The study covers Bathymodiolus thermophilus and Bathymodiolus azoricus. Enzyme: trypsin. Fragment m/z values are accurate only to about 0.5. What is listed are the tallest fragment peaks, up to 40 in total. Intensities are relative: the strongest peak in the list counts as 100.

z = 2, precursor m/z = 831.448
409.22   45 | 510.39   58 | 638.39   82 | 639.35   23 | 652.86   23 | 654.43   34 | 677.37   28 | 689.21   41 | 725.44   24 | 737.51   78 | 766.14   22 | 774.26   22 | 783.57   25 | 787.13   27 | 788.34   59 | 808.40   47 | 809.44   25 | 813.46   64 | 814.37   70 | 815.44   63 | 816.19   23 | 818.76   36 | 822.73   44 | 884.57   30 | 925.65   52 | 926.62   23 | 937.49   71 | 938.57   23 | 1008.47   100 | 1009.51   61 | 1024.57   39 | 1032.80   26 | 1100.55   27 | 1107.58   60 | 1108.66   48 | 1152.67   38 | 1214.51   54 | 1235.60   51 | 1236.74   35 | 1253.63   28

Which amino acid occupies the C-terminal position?
R, that is, arginine.

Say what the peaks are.
409.22: y3
510.39: y4
638.39: y5
737.51: y6
808.40: y7
937.49: y8
1008.47: y9
1107.58: y10
1235.60: y11
654.43: b6
725.44: b7
925.65: b9
1024.57: b10
1152.67: b11
1253.63: b12
822.73: prec-H2O²⁺
639.35: y5 13C
809.44: y7 13C
926.62: b9 13C
938.57: y8 13C
1009.51: y9 13C
1108.66: y10 13C
1236.74: y11 13C

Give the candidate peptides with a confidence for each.
ELAIQVAEAVQTYAR [near certain]